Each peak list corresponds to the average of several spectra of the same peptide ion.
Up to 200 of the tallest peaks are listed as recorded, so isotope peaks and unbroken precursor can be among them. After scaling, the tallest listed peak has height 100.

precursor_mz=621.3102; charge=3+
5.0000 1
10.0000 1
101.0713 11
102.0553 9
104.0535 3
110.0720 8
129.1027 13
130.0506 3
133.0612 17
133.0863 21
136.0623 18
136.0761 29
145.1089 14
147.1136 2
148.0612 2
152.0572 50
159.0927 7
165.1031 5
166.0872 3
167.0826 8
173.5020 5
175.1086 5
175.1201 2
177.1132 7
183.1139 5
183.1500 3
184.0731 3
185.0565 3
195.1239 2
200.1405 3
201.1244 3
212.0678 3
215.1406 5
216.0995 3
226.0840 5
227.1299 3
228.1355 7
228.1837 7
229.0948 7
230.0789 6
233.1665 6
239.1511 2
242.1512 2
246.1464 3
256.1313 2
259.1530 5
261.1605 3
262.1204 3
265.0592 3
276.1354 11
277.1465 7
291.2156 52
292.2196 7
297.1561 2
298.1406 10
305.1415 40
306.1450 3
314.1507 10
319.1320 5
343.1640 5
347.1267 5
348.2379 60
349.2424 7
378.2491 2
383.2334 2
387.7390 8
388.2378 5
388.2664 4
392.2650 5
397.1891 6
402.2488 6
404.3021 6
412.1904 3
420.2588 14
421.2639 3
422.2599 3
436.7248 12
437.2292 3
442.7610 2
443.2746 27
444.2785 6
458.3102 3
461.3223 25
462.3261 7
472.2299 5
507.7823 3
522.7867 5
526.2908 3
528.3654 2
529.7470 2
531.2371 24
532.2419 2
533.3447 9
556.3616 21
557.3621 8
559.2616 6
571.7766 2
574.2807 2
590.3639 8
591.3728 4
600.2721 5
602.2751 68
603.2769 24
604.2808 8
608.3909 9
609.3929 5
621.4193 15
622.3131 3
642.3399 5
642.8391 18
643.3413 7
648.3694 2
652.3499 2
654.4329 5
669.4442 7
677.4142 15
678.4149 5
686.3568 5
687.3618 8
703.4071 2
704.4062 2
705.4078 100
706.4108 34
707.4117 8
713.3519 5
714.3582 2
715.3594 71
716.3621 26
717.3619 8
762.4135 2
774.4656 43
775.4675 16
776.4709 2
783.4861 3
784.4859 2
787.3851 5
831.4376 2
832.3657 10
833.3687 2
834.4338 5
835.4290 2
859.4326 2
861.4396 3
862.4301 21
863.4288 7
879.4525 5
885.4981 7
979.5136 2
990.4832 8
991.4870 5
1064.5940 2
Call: [iTRAQ4plex]-C[Carbamidomethyl]PEALFQPS[Phospho]FLGK[iTRAQ4plex]
Certainty: 99%
Chemical formula: C77[13C]6H129N18[15N]2O24PS; Calculated monoisotopic mass: 1860.9089 Da
Ion assignments: 715.3594 [b5], 602.2751 [b4], 348.2379 [y2], 291.2156 [y1], 774.4656 [y6-H3PO4], 305.1415 [b1], 716.3621 [b5 iso1], 461.3223 [y3], 603.2769 [b4 iso1], 531.2371 [b3], 862.4301 [b6], 775.4675 [y6-H3PO4 iso1], 677.4142 [y5-H3PO4], 145.1089 [tag ion], 436.7248 [y6(2+)], 101.0713 [immonium Q], 298.1406 [internal PEA], 608.3909 [y4], 102.0553 [immonium E], 604.2808 [b4 iso2], 990.4832 [b7], 717.3619 [b5 iso2], 387.7390 [y6-H3PO4(2+)], 687.3618 [a5], 349.2424 [y2 iso1], 277.1465 [a1], 292.2196 [y1 iso1], 462.3261 [y3 iso1], 863.4288 [b6 iso1], 388.2378 [y6-H3PO4(2+) iso1], 834.4338 [a6], 678.4149 [y5-H3PO4 iso1], 609.3929 [y4 iso1], 991.4870 [b7 iso1], 686.3568 [internal PEALFQ], 437.2292 [y6(2+) iso1], 306.1450 [b1 iso1], 776.4709 [y6-H3PO4 iso2], 574.2807 [a4], 835.4290 [a6 iso1], 532.2419 [b3 iso1]

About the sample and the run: The sample was obtained from Plasmodium falciparum. Fragment ions were generated by HCD.